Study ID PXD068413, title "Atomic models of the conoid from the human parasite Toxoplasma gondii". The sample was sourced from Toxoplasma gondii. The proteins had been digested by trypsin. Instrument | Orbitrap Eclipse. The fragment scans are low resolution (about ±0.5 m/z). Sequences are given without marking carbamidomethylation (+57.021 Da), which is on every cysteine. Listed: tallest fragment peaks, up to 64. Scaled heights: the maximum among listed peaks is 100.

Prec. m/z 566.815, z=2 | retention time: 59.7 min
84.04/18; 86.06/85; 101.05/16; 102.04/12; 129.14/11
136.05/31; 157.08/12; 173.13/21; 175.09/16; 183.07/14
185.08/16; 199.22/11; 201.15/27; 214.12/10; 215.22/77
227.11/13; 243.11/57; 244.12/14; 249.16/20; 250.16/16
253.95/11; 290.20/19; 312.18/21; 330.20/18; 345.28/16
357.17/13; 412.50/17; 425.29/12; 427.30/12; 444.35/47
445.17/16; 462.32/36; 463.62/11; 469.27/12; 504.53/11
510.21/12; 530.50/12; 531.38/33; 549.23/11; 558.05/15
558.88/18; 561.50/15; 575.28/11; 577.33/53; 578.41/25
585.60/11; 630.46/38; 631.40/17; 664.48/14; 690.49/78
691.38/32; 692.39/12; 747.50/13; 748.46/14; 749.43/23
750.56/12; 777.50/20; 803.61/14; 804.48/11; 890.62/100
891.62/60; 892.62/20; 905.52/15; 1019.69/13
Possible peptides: {"LESILDSSLR": "near certain"}
Elemental formula: C48H85N13O18; Share of listed intensity explained: 42%; Backbone bonds with an ion: 7 of 9; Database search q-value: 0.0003; Neutral mass: 1131.615 Da; Residues the ladder does not order: S7-L9
Peaks accounted for: y1+ 175.09 | y4+ 462.32 | y5+ 577.33 | y6+ 690.49 | y7+ 803.61 | y8+ 890.62 | y9+ 1019.69 | b2+ 243.11 | b3+ 330.20 | b3-H2O+ 312.18 | b4-H2O+ 425.29 | a2+ 215.22 | precursor-H2O++ 558.05 | y5+ iso1 578.41 | y6+ iso1 691.38 | y8+ iso1 891.62